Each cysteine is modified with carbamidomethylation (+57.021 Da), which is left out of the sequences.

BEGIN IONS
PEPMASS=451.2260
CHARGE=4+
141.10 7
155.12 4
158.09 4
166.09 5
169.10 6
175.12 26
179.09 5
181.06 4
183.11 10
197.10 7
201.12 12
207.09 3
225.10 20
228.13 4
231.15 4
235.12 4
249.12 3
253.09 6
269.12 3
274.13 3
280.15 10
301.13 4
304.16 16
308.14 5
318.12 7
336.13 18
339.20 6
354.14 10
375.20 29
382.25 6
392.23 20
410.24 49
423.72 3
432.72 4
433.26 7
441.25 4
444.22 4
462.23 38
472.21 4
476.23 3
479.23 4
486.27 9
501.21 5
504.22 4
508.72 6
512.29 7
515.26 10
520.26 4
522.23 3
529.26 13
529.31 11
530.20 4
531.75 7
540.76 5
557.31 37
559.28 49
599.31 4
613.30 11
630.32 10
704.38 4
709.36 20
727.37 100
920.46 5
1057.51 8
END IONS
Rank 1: EVKAFFESHPAPSAER (near certain, 99%)
Monoisotopic mass: 1800.8795 Da; Intensity explained: 75%; Backbone bonds with an ion: 10 of 15; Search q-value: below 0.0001; From protein: Puromycin-sensitive aminopeptidase (Npepps, Q11011); Observed mass: 1800.875 Da; Stretches of unproven order: E1-F6
Matched peaks: 727.37 y7+, 559.28 y5+, 410.24 b4-H2O+, 462.23 y4+, 557.31 b5-H2O+, 375.20 y3+, 175.12 y1+, 709.36 y7-H2O+, 225.10 internal SH, 336.13 internal ESH-H2O, 304.16 y2+, 529.26 b9-H2O++, 201.12 a2+, 630.32 y6+, 354.14 internal ESH, 280.15 y5++, 1057.51 b9-H2O+, 141.10 internal PA-CO, 197.10 internal SH-CO, 531.75 y10-H2O++, 339.20 b3-H2O+, 169.10 internal PA, 501.21 internal FESH, 540.76 y10++, 920.46 b8-H2O+, 432.72 y8++, 704.38 b6-H2O+, 235.12 internal HP, 444.22 y4-H2O+, 158.09 y1-NH3+, 207.09 internal SH-H2O, 476.23 y9++, 423.72 y8-H2O++

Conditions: The study identifies MHC class II peptides from Francisella tularensis presented by mouse bone marrow-derived dendritic cells infected with the LVS strain or its dsbA deletion mutant, with lipopolysaccharide-stimulated uninfected cells as controls. It also compares the proteomes of in vitro cultured LVS and LVS dsbA mutant bacteria by label-free quantitation. These peptides were analyzed without prior protease digestion. Mass spectrometer: Q Exactive.